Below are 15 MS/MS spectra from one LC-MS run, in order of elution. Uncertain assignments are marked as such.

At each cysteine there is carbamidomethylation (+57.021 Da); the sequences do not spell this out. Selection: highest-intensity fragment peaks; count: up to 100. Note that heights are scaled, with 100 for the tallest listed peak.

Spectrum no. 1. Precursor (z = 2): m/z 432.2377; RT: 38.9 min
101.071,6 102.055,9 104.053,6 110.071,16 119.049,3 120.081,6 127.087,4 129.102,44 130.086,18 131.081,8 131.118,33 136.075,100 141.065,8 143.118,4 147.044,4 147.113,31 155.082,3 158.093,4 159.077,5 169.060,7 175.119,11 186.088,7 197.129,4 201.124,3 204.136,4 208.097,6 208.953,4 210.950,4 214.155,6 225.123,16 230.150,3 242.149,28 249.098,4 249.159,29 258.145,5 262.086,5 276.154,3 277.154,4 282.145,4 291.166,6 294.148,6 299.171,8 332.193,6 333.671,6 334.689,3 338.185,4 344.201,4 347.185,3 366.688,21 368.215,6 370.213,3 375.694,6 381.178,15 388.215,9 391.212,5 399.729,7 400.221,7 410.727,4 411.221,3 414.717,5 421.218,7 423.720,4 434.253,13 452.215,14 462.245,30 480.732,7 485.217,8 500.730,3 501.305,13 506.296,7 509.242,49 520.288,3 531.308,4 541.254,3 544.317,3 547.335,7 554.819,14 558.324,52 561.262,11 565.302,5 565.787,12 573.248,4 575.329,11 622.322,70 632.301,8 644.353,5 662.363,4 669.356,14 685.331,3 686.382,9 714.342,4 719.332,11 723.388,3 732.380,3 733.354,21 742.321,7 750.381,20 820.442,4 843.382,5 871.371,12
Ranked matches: {"IQGLASM(+15.99)K": "firm, 98%"}
Peak annotations: [(101.07, "imm. Q"), (104.05, "imm. M"), (129.10, "y1-H2O"), (130.09, "y1-NH3"), (147.11, "y1"), (214.16, "a2"), (225.12, "b2-NH3"), (230.15, "y2-CH4SO"), (242.15, "b2"), (282.15, "b3-NH3"), (294.15, "y2"), (299.17, "b3"), (366.69, "y7-H2O^2"), (375.69, "y7^2"), (381.18, "y3"), (423.72, "p-NH3^2"), (452.22, "y4"), (501.31, "y5-CH4SO"), (558.32, "y6-CH4SO"), (565.30, "y5"), (622.32, "y6"), (686.38, "y7-CH4SO"), (733.35, "y7-NH3"), (750.38, "y7")]
Probable co-eluting peptide: RFSALSANDNAK/3 at m/z 431.89, with y3 332.19, b4 462.25, y5 561.26, b5 575.33, y6 632.30, b6 662.36, y7 719.33

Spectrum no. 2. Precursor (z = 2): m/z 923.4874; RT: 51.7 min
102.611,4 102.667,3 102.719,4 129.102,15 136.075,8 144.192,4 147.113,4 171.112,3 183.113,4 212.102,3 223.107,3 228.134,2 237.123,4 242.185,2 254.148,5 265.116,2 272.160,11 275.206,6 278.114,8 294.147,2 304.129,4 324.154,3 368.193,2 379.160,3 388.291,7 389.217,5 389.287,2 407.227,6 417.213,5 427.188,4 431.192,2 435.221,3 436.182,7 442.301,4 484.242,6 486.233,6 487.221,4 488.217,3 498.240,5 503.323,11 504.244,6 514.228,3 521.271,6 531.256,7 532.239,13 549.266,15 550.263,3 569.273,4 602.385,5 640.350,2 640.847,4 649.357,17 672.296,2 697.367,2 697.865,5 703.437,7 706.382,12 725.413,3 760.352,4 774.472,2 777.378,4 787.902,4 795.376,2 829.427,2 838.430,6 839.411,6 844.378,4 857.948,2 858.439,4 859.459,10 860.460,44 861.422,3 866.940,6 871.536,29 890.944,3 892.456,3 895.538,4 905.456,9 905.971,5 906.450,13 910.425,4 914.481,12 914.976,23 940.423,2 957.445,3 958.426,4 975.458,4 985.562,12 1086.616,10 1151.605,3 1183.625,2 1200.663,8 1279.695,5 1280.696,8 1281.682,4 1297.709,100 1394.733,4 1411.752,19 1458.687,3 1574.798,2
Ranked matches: unknown

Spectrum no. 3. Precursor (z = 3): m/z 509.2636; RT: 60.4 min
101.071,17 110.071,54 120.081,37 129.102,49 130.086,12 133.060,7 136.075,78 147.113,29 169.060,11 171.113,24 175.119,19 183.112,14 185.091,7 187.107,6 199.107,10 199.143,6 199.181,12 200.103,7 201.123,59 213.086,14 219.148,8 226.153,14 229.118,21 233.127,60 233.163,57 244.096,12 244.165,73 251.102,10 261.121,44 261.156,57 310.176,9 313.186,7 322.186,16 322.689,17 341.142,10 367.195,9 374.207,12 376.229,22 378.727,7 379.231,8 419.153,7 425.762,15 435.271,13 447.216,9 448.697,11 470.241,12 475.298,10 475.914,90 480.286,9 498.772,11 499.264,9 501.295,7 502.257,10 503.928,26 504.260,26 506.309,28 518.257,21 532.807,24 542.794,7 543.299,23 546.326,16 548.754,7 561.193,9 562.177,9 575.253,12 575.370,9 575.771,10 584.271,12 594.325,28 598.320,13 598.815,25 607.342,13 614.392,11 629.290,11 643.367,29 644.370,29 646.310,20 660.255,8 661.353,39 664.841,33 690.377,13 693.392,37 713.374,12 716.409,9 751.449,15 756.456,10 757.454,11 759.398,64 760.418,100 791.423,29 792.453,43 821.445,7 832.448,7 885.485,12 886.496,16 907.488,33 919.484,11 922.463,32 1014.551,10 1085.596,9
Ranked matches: no reliable match

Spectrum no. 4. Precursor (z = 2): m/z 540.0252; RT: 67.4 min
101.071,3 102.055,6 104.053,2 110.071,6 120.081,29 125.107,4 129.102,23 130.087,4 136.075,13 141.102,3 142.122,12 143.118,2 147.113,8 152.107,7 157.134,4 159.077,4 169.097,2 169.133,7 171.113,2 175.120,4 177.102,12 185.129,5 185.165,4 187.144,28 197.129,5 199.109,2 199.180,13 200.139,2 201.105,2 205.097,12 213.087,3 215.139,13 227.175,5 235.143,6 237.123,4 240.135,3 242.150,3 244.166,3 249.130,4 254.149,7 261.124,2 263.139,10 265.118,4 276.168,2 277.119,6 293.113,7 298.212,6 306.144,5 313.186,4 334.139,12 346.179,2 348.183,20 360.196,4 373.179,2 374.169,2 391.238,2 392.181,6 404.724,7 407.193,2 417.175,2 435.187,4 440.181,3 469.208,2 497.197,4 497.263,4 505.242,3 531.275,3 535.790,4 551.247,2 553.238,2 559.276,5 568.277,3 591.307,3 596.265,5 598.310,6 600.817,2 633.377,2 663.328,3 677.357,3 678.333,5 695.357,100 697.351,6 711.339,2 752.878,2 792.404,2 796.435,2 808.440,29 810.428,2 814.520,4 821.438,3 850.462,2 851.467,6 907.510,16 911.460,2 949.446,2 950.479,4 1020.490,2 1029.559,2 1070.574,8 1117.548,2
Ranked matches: none found
Some peaks fit a peptide that may have been co-isolated: LTGFEYVIPTHQGR/3 at m/z 539.95, with y1 175.12, b2 215.14, y6 695.36, b6 711.34, y7 808.44, y8 907.51, y9 1070.57

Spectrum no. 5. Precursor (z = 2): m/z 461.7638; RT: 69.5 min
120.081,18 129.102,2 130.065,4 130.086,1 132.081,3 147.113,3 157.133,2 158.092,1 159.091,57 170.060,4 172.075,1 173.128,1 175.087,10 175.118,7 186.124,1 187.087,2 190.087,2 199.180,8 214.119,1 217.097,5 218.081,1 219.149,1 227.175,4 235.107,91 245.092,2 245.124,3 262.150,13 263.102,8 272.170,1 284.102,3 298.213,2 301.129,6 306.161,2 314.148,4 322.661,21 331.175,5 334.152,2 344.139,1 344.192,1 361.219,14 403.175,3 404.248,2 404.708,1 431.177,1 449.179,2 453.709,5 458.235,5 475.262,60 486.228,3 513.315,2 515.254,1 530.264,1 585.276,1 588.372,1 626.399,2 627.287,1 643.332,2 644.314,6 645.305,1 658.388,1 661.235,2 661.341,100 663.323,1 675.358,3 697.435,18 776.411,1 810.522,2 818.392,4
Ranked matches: unassigned
Some peaks fit a peptide that may have been co-isolated: IIAILQPR/2 at m/z 462.30, with y1 175.12, b2 227.18, y2 272.17, b3 298.21, y4 513.32, y5 626.40, y6 697.44, y7 810.52

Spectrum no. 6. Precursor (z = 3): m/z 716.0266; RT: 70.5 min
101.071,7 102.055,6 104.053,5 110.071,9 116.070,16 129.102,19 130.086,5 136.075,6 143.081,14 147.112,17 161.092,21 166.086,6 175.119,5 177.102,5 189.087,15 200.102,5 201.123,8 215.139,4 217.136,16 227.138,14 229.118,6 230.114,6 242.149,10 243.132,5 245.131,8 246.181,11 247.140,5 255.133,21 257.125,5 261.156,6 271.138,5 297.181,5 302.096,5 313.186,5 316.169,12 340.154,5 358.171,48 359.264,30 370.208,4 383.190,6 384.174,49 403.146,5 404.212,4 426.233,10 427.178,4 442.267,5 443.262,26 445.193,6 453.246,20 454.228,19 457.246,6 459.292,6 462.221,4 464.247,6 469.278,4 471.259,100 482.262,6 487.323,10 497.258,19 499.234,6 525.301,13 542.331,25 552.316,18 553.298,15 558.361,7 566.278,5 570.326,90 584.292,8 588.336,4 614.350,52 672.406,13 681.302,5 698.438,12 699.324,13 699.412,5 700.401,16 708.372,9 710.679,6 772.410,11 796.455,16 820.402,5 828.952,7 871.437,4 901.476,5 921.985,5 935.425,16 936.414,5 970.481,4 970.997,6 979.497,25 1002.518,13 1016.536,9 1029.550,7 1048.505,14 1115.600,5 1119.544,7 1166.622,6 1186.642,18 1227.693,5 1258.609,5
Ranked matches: {"STNGEIYLTHTEVPTQLGGK at M+1": "fair, 80%"}
Peak annotations: [(101.07, "imm. Q"), (102.06, "imm. E"), (110.07, "imm. H"), (129.10, "y1-H2O"), (130.09, "y1-NH3"), (136.08, "imm. Y"), (147.11, "y1"), (161.09, "a2"), (189.09, "b2"), (261.16, "y3"), (700.40, "y7"), (772.41, "y14^2"), (828.95, "y15^2"), (921.99, "y17^2"), (970.48, "y18-NH3^2"), (1029.55, "y10"), (1166.62, "y11")]

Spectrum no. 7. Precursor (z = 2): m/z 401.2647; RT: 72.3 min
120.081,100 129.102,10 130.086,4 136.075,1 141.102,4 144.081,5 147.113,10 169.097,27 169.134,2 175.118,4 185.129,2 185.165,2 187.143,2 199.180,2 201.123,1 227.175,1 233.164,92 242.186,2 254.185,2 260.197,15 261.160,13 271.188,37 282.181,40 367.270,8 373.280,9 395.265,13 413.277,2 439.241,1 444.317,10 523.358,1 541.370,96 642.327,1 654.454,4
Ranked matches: {"FLPAILK": "good, 95%"}
Peak annotations: [(120.08, "imm. F"), (129.10, "y1-H2O"), (130.09, "y1-NH3"), (141.10, "internal PA-CO"), (147.11, "y1"), (169.10, "internal PA"), (185.13, "internal AI"), (199.18, "internal IL-CO"), (227.18, "internal IL"), (233.16, "a2"), (242.19, "y2-H2O"), (260.20, "y2"), (261.16, "b2"), (271.19, "y5^2"), (282.18, "internal LPA"), (373.28, "y3"), (395.27, "internal LPAI"), (444.32, "y4"), (541.37, "y5"), (654.45, "y6")]

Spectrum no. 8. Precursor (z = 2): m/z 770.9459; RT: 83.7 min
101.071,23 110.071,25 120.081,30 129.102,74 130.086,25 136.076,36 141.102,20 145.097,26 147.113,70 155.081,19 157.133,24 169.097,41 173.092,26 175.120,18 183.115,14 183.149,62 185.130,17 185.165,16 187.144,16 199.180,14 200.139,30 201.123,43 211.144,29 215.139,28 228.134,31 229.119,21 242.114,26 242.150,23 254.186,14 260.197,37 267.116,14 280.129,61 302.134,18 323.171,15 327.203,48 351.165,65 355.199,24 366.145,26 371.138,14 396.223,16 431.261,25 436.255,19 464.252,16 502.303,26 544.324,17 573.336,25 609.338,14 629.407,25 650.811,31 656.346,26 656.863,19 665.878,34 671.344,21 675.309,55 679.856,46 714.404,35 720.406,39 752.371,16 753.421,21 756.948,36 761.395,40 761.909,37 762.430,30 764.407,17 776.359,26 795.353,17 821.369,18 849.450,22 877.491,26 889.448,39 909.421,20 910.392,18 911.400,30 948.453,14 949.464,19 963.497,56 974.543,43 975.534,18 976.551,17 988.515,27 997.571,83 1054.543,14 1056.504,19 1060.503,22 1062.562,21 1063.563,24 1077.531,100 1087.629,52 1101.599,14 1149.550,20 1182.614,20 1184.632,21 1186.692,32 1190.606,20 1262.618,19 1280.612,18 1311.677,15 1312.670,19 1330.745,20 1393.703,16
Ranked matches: unknown
Some peaks fit a peptide that may have been co-isolated: ALGAELVLTPGADGMK/2 at m/z 771.91, with y1 147.11, b2 185.13, b3 242.15, y7 675.31, y8 776.36, y9 889.45, y10 988.52, y11 1101.60

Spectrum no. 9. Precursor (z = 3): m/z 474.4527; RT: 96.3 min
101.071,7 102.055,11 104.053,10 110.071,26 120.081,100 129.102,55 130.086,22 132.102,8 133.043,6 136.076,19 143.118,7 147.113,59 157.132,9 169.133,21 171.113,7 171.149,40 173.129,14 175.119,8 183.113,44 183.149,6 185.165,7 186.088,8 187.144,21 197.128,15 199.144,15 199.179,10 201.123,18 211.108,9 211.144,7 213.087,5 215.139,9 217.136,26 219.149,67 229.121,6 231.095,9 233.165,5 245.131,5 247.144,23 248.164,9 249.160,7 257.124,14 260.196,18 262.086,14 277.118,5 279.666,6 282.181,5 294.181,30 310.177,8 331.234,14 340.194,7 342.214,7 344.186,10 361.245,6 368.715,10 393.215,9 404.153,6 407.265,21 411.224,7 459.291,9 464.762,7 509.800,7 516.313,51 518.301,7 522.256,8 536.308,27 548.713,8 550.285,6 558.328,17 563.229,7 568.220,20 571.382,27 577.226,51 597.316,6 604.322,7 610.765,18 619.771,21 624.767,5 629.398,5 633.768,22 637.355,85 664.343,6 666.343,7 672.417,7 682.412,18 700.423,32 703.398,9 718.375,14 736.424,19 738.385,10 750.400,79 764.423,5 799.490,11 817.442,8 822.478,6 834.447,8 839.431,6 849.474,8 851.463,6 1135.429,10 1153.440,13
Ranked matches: unidentified

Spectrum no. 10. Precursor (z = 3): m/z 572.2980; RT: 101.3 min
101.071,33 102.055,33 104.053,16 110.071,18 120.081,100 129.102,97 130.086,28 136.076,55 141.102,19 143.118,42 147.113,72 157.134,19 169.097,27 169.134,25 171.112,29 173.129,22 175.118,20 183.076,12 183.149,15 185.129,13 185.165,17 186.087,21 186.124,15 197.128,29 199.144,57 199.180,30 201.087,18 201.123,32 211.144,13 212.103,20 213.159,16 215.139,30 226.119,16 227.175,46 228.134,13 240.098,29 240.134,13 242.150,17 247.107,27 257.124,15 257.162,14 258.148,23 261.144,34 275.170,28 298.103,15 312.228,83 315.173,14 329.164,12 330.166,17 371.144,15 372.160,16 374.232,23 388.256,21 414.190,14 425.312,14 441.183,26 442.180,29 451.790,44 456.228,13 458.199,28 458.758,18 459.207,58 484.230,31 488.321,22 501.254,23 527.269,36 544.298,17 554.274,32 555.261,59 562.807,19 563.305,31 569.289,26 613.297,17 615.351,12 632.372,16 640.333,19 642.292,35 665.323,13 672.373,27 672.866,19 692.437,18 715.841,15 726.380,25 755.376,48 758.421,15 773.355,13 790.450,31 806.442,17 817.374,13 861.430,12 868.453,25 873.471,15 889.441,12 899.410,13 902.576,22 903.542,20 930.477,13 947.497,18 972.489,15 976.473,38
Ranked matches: no peptide assigned

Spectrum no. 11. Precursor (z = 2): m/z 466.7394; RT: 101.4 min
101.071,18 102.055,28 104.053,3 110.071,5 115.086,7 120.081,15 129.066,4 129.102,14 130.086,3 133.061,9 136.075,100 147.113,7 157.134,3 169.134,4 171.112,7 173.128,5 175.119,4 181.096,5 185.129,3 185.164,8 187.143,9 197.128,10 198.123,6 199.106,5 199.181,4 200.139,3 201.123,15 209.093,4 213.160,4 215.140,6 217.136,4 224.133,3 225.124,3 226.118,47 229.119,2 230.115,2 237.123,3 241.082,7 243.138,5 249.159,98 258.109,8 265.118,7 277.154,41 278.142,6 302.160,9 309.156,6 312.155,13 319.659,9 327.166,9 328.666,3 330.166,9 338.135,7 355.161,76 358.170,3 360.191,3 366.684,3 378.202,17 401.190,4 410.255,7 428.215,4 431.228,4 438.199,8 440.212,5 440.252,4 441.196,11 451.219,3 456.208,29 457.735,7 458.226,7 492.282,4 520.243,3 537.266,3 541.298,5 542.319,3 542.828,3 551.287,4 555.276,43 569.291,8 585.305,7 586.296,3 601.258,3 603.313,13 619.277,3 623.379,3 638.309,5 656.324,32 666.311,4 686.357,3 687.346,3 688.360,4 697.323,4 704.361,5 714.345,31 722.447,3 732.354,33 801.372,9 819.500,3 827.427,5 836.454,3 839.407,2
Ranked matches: unknown

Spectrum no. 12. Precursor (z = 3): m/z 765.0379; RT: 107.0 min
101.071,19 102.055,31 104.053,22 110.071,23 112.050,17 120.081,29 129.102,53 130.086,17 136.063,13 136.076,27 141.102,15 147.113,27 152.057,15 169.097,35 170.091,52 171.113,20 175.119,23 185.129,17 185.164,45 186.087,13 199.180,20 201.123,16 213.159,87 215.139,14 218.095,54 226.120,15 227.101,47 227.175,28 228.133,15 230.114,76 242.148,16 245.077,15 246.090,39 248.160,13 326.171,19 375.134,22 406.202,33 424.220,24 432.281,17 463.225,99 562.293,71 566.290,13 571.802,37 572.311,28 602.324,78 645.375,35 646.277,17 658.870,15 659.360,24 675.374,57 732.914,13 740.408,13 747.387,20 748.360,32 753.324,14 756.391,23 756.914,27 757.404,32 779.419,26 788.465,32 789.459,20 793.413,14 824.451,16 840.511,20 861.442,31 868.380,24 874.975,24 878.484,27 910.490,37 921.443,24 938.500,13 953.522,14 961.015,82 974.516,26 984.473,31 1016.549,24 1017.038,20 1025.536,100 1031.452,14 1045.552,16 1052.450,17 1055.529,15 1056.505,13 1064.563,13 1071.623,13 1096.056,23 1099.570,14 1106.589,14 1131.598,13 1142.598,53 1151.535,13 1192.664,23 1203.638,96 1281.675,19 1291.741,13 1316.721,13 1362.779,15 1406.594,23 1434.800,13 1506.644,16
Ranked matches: unidentified

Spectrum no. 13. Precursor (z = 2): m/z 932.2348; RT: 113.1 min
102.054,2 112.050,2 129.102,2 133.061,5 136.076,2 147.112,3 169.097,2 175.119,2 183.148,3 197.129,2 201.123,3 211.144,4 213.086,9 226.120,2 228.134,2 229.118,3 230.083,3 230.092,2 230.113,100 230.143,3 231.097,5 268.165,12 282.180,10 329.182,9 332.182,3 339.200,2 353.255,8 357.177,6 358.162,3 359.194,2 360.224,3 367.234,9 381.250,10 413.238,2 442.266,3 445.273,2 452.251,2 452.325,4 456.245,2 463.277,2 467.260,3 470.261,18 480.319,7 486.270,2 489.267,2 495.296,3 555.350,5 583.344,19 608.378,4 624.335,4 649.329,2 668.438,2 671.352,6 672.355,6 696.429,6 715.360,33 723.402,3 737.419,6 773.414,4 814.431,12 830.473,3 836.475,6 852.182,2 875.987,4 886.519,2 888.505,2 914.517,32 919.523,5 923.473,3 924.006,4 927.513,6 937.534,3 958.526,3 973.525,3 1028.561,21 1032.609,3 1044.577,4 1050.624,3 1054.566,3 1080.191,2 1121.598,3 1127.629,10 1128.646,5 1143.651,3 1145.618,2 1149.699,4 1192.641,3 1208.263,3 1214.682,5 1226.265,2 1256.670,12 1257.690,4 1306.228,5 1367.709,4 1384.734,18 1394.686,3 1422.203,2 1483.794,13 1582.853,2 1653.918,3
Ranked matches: unidentified
Some peaks fit a peptide that may have been co-isolated: EVELSDAYQNTGAQLVK/2 at m/z 932.97, with y1 147.11, b2 229.12, b3 358.16, y8 830.47, y9 958.53, y10 1121.60, y13 1394.69

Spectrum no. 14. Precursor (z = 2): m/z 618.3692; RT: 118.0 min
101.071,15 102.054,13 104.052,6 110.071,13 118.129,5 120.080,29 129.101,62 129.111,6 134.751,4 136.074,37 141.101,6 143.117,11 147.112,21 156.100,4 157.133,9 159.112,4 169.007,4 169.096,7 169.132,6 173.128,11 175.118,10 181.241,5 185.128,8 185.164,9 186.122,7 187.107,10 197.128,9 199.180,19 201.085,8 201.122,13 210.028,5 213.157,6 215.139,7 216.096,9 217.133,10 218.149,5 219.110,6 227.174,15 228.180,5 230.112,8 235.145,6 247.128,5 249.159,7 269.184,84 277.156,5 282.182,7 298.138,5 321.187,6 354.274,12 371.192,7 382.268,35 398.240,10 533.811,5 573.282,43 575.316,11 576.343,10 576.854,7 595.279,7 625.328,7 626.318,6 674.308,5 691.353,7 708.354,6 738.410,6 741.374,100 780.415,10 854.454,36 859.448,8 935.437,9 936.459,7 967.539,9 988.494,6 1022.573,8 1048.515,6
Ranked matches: {"(+42.01)-LLILPAPAEEK": "tentative, 60%"}
Peak annotations: [(102.05, "imm. E"), (129.10, "y1-H2O"), (147.11, "y1"), (156.10, "b1"), (269.18, "b2"), (282.18, "internal LPA"), (298.14, "internal PAE"), (354.27, "a3"), (371.19, "y7^2"), (382.27, "b3"), (573.28, "y5"), (741.37, "y7"), (854.45, "y8"), (967.54, "y9")]

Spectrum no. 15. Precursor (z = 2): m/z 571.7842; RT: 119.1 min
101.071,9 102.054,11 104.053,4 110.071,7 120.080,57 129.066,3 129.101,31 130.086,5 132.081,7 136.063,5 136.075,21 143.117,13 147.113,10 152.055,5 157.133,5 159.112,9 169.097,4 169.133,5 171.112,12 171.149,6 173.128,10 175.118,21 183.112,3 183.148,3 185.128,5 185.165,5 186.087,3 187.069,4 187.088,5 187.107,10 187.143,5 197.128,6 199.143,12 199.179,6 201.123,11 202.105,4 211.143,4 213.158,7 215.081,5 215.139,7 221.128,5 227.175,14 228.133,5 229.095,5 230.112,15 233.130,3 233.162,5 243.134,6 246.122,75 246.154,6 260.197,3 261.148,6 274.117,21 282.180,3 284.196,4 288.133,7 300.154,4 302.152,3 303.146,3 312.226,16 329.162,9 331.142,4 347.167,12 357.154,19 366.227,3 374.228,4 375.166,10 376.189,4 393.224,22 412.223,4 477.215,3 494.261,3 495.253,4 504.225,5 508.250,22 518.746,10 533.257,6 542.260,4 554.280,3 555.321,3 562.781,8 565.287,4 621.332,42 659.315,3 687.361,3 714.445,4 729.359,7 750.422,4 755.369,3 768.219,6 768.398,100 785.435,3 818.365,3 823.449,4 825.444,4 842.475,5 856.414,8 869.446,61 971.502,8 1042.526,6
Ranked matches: no confident match

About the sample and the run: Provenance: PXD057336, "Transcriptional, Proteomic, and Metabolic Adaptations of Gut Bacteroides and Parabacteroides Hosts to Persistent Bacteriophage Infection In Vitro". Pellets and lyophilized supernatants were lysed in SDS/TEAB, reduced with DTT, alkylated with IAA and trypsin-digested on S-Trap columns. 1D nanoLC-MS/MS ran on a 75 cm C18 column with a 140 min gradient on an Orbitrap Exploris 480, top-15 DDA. Digestion enzyme: trypsin. Fragmentation was carried out by HCD, with Orbitrap Exploris 480 as the instrument.